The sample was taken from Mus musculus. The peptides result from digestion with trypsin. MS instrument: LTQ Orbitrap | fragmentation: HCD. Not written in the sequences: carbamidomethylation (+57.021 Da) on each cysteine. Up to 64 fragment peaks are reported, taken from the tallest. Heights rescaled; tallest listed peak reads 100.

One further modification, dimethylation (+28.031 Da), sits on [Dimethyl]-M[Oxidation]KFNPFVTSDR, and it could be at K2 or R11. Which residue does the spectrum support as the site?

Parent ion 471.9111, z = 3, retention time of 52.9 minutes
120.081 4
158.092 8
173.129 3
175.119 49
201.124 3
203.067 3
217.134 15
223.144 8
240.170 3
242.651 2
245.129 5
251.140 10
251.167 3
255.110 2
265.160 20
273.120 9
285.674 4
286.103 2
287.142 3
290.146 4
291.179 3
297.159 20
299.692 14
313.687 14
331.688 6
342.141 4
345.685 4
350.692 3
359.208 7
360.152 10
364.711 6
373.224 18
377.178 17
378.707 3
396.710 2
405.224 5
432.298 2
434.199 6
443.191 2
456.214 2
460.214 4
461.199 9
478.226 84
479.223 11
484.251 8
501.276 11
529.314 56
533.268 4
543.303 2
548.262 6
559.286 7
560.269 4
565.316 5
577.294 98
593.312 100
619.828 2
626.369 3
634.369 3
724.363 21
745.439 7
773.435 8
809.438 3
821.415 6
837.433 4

The signal assigned to y4 at 478.226, y5 at 577.294 and b4 at 593.312 is compatible with K2 and not with R11. The modification is assigned to K2: [Dimethyl]-M[Oxidation]K[Dimethyl]FNPFVTSDR.

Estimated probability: 0.90
What each peak is: imm F 120.081; y1-NH3 158.092; int VT-CO 173.129; y1 175.119; int VT 201.124; int SD 203.067; int PF-CO 217.134; int PF 245.129; y2-NH3 273.120; y2 290.146; b4++ 297.159; b5++ 345.685; y3-NH3 360.152; y3 377.178; y4-H2O 460.214; y4-NH3 461.199; y4 478.226; b4-CH4SO 529.314; y5-H2O 559.286; y5-NH3 560.269; a4 565.316; y5 577.294; b4 593.312; y10++ 619.828; b5-CH4SO 626.369; y6 724.363; b6-CH4SO 773.435; a6 809.438; y7 821.415; b6 837.433